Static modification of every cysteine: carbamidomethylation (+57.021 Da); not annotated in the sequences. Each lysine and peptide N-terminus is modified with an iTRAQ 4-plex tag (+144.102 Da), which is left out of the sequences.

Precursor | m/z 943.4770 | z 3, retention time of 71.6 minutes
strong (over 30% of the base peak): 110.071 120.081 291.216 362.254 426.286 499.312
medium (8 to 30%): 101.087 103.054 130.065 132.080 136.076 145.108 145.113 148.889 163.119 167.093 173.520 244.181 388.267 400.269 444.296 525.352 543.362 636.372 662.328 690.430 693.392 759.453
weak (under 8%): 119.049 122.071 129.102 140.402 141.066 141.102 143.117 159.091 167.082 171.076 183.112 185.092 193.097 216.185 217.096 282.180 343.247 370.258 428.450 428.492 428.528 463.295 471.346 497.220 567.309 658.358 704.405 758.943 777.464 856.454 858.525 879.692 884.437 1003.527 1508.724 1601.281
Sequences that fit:
- VVTVFSVADGYSENNVFYGHHAK: 99%
Mods: only the fixed ones | Elemental formula: C124[13C]6H190N32[15N]2O37 | Explained intensity: 60% | Protein: WD repeat-containing protein 1 (WDR1, O75083) | Location: 512-534 | Observed mass: 2827.409 Da | Residues whose order the peaks leave open: V7-V16
Annotated peaks: y(1) (291.22), y(2) (362.25), y(3) (499.31), y(4) (636.37), y(5) (693.39), y(6) (856.45), y(7) (1003.53), b(1) (244.18), b(2) (343.25), b(3) (444.30), b(4) (543.36), b(5) (690.43), b(6) (777.46), b(3)-H2O (426.29), b(4)-H2O (525.35), b(6)-H2O (759.45), b(7)-H2O (858.53), a(1) (216.19), H immonium (110.07), F immonium (120.08), Y immonium (136.08)

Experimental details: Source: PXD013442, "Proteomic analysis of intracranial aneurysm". Sample from Homo sapiens. Sample conditions: material: brain vessel tissue; groups in itraq mix: control and three intracranial aneurysm subgroups (pooled). Peptides were produced with trypsin as the protease. Precursors were fragmented using HCD; instrument: LTQ Orbitrap.